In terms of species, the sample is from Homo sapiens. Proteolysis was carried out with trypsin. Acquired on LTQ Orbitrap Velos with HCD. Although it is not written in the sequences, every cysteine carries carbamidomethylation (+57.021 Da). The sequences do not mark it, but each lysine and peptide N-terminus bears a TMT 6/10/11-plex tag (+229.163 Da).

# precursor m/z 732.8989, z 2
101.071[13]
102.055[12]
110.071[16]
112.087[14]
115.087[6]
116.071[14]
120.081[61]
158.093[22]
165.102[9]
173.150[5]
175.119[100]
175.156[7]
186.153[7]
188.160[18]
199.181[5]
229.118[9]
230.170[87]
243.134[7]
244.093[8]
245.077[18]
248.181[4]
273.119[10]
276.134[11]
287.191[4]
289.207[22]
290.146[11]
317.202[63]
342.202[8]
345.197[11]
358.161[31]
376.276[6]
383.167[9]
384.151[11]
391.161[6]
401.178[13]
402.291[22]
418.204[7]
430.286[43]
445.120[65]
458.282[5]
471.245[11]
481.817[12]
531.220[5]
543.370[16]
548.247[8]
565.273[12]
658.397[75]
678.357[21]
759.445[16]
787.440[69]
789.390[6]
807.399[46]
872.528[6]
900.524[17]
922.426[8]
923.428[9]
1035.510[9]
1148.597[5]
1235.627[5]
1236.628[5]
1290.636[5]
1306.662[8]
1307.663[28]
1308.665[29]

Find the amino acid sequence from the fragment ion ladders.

With a charge of 2+, the precursor at m/z 732.8989 amounts to 1463.783 Da as a neutral molecule.

Start at 19.018 (water plus a proton) and follow the y series from the C-terminus:
y1 175.119: +156.101 = R
y2 290.146: +115.027 = D
y3 418.204: +128.058 = Q
y4 565.273: +147.069 = F
y5 678.357: +113.084 = L/I
y6 807.399: +129.042 = E
y7 922.426: +115.027 = D
y8 1035.510: +113.084 = L/I
y9 1148.597: +113.087 = L/I
Taking the last y ion from MH+ leaves 316.19 = S with the terminal +229.16

The b-ion series, read from the N-terminus, with a start of 1.007 (one proton):
b1 317.202: +316.195 = S with the terminal +229.16
b2 430.286: +113.084 = L/I
b3 543.370: +113.084 = L/I
b4 658.397: +115.027 = D
b5 787.440: +129.043 = E
b6 900.524: +113.084 = L/I

The match is SIIDELFQDR (calculated mass 1463.782 Da). Note that the steps do not separate L from I.

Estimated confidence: 0.99
Annotation:
101.071 → imm Q
102.055 → imm E
112.087 → imm R-NH3
120.081 → imm F
158.093 → y1-NH3
175.119 → y1
229.118 → internal ID
230.170 → cleaved tag
243.134 → internal EL
244.093 → internal QD
245.077 → internal DE
273.119 → y2-NH3
276.134 → internal FQ
289.207 → a1
290.146 → y2
317.202 → b1
342.202 → internal IID
358.161 → internal IDE
391.161 → internal FQD
401.178 → y3-NH3
402.291 → a2
418.204 → y3
430.286 → b2
471.245 → internal IIDE
543.370 → b3
548.247 → y4-NH3
565.273 → y4
658.397 → b4
678.357 → y5
759.445 → a5
787.440 → b5
789.390 → y6-H2O
807.399 → y6
872.528 → a6
900.524 → b6
922.426 → y7
923.428 → y7 13C
1035.510 → y8
1148.597 → y9